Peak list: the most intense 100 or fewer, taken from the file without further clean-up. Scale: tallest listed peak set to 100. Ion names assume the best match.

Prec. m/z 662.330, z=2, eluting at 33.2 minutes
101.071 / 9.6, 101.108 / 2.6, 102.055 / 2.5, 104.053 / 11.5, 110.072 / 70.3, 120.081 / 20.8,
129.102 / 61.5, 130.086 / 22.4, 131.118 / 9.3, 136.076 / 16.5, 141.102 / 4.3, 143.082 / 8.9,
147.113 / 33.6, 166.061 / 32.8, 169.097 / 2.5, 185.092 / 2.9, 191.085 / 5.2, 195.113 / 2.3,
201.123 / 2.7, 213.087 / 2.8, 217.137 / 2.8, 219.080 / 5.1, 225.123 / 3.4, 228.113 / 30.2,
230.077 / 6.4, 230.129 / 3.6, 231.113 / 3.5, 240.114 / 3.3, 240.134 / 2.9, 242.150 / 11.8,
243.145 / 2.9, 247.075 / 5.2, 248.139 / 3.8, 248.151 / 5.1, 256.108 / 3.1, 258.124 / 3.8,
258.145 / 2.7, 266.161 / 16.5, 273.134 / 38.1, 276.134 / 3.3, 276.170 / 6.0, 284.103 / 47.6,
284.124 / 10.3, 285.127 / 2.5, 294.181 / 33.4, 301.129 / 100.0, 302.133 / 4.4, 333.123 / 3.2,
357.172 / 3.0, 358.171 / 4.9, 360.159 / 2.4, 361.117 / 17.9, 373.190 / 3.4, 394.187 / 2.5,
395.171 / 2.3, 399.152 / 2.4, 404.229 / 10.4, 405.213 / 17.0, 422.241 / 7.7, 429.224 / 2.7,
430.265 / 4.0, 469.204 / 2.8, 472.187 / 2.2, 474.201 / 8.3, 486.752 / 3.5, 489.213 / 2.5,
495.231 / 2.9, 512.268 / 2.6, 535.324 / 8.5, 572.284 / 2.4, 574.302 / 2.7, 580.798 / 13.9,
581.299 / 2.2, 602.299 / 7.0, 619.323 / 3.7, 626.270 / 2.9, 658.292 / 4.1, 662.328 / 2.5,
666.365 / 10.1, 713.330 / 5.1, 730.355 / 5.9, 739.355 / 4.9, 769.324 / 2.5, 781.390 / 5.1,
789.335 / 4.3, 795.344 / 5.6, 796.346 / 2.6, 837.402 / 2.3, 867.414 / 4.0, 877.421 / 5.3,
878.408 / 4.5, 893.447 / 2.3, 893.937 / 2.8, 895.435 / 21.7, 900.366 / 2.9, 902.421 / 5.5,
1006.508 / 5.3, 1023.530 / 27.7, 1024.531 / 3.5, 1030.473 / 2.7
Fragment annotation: 147.113 (y1 +K); 294.181 (y2 +F); 422.241 (y3 +Q); 535.324 (y4 +L); 666.365 (y5 +M); 781.390 (y6 +D); 895.435 (y7 +N); 1023.530 (y8 +K); 512.268 (y8^2+); 580.798 (y9^2+ +H); 301.129 (b2 +YH); 429.224 (b3 +K); 658.292 (b5 +ND); 789.335 (b6 +M); 395.171 (b6^2+); 902.421 (b7 +L); 1030.473 (b8 +Q); 129.102 (y1-H2O); 130.086 (y1-NH3); 276.170 (y2-H2O); 404.229 (y3-H2O); 405.213 (y3-NH3); 877.421 (y7-H2O); 878.408 (y7-NH3); 1006.508 (y8-NH3); 572.284 (y9-NH3^2+); 273.134 (a2); 662.328 (precursor^2+); 219.080 (internal-DM-CO); 230.077 (internal-ND); 242.150 (internal-LQ); 243.145 (internal-KN); 247.075 (internal-DM); 248.139 (internal-QF-CO); 266.161 (internal-HK); 276.134 (internal-QF); 358.171 (internal-KND); 360.159 (internal-DML); 361.117 (internal-NDM); 373.190 (internal-MLQ); 474.201 (internal-NDML); 489.213 (internal-KNDM); 495.231 (internal-HKND); 101.071 (immonium Q); 101.108 (immonium K); 104.053 (immonium M); 110.072 (immonium H); 120.081 (immonium F); 136.076 (immonium Y); 302.133 (b2 iso1); 581.299 (y9^2+ iso1); 1024.531 (y8 iso1)
Rank 1: YHKNDMLQFK
Match confidence: 99%
Next best: none
Modified residues: none
Chemical formula: C60H90N16O16S
Monoisotopic mass: 1322.6441 Da
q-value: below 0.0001
Protein match: Sucrase-isomaltase, intestinal (Sis, F8VQM5)
Measured neutral mass: 1322.645 Da

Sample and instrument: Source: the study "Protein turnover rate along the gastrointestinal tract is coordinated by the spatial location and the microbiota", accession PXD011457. Species sampled: Mus musculus. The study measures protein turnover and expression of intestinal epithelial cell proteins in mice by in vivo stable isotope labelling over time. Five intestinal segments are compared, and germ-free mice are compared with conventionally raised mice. Experimental condition: fraction: SAX fraction pH 11. The digestion used trypsin. Fragment ions were generated by HCD.